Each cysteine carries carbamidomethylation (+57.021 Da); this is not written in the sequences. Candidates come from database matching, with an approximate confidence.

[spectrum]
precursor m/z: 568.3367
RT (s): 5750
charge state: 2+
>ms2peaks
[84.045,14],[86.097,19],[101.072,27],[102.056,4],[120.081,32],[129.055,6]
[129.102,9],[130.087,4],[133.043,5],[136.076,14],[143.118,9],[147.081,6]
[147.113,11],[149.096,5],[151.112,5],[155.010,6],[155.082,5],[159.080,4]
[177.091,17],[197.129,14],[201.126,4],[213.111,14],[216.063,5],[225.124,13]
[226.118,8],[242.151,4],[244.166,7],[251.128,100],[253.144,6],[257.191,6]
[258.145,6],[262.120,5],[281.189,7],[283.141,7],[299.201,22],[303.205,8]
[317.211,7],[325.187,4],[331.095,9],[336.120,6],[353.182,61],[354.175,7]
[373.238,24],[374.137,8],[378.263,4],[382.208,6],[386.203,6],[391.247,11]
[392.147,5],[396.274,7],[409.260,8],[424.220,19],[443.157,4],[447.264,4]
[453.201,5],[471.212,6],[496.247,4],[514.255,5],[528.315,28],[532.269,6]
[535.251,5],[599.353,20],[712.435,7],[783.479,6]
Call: (pyro)-QLQALAPQGVK
ID confidence: probable, 90%
Modified residues: cyclisation to pyroglutamate on the N-terminus | Formula: C51H86N14O15 | Calculated monoisotopic mass: 1134.6397 Da | Bond coverage: 7 of 10 | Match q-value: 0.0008 | From protein: 5'-3' exonuclease PLD3 (PLD3, A0ABI8AN87) | Taxon: Felis catus | Neutral mass: 1134.659 Da
Identified fragments:
353.182 b3
528.315 y5
101.072 immonium Q
599.353 y6
86.097 immonium L/I
424.220 b4
84.045 a1
197.129 a2
225.124 b2
147.113 y1
129.102 y1-18
303.205 y3
712.435 y7
283.141 int PQG
382.208 int PQGV
783.479 y8
130.087 y1-17
325.187 a3

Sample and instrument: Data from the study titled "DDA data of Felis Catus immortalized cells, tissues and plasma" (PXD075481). Sample: Felis catus. Conditions of this sample: material: brain tissue; health: healthy. The digestion used trypsin. Which instrument and fragmentation? Q Exactive HF and HCD.